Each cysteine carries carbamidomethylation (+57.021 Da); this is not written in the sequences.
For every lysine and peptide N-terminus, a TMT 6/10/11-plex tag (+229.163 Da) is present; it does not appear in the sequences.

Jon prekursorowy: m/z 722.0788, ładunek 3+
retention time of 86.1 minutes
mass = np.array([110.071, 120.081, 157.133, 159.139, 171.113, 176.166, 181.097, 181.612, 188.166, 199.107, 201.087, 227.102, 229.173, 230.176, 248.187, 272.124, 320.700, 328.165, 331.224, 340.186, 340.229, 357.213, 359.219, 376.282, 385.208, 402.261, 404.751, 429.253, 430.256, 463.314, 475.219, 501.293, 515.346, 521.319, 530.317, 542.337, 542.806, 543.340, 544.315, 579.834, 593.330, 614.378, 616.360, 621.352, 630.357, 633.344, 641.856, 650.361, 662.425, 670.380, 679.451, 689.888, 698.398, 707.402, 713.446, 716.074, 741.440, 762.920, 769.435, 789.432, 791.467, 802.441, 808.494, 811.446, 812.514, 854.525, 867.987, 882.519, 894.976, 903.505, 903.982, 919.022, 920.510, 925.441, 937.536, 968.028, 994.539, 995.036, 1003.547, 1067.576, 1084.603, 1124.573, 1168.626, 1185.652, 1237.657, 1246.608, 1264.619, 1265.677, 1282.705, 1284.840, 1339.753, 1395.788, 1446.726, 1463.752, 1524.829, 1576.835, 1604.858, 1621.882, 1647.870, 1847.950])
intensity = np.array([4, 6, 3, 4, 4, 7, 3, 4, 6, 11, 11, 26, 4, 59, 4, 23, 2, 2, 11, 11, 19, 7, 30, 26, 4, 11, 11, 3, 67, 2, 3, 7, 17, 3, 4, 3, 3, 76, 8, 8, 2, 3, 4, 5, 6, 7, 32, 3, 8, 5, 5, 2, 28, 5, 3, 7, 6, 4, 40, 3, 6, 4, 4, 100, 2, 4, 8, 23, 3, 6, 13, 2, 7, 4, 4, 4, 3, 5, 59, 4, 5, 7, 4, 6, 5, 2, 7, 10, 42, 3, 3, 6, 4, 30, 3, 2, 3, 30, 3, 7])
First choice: EAIPELPTFEEFRK
Est. probability: 99%
Modifications: only the fixed ones; Chemical formula: C95[13C]8H160N20[15N]2O28; Precursor mass error: +7.6 ppm; Explained intensity: 66%; Cleavages seen: 12 of 13; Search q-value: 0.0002; Order not fixed by the main ion series: F12-R13
Fragment assignments:
376.282: y1
679.451: y3
340.229: y3++
808.494: y4
404.751: y4++
937.536: y5
1084.603: y6
542.806: y6++
1185.652: y7
593.330: y7++
1282.705: y8
641.856: y8++
1395.788: y9
698.398: y9++
1524.829: y10
762.920: y10++
1621.882: y11
811.446: y11++
867.987: y12++
903.505: y13++
359.219: b1
430.256: b2
543.340: b3
769.435: b5
882.519: b6
894.976: b13++
662.425: y3-NH3
791.467: y4-NH3
920.510: y5-NH3
1067.576: y6-NH3
1168.626: y7-NH3
1265.677: y8-NH3
633.344: y8-NH3++
689.888: y9-NH3++
1604.858: y11-NH3
802.441: y11-H2O++
331.224: a1
402.261: a2
515.346: a3
741.440: a5
854.525: a6
716.074: precursor-H2O+++
171.113: int PT-CO
181.097: int PT-H2O
199.107: int PT
227.102: int PE
340.186: int IPE
475.219: int PTFE
120.081: Imm-F

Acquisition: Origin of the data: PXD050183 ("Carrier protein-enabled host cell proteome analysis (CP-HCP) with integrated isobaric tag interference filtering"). Taxon: Escherichia coli. Sample details: strain: DH5-alpha; material: cell lysate digest; medium: LB broth. The peptides come from proteins digested with trypsin. Acquisition: HCD on Orbitrap Fusion.